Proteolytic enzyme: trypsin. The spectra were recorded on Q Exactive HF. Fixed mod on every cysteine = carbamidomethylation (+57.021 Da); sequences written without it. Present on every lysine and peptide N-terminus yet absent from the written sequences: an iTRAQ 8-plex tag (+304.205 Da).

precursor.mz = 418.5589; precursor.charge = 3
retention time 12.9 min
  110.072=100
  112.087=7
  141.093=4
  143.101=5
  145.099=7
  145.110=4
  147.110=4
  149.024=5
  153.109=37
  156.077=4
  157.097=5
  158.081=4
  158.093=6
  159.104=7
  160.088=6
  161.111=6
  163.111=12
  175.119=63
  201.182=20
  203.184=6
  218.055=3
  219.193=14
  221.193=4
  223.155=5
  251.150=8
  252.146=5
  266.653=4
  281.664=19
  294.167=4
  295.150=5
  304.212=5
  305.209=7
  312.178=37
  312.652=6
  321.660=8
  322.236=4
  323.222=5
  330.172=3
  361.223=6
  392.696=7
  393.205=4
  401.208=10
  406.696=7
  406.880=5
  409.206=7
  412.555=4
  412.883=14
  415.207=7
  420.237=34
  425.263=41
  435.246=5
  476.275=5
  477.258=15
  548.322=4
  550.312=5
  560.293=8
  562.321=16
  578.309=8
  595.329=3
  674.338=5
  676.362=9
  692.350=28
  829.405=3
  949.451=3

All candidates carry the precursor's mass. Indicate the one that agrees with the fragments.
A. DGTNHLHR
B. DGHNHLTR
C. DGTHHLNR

Choice A (DGTNHLHR). The b and y ion matches total 12 for A, 3 for B and 5 for C.

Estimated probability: 0.99
Matched peaks:
y1+: 175.119
y2+: 312.178
y3+: 425.263
y4+: 562.321
y4++: 281.664
y5+: 676.362
b1+: 420.237
b2+: 477.258
b3+: 578.309
b4+: 692.350
b5+: 829.405
b5++: 415.207
y1-NH3+: 158.093
y2-H2O+: 294.167
y2-NH3+: 295.150
y5-NH3++: 330.172
y7-NH3++: 409.206
b3-H2O+: 560.293
b4-H2O+: 674.338
b5-NH3++: 406.696
a3+: 550.312
precursor-H2O+++: 412.555
precursor-NH3+++: 412.883
int(HL-CO): 223.155
int(HL): 251.150
imm. H: 110.072
imm. R-NH3: 112.087
intact tag: 305.209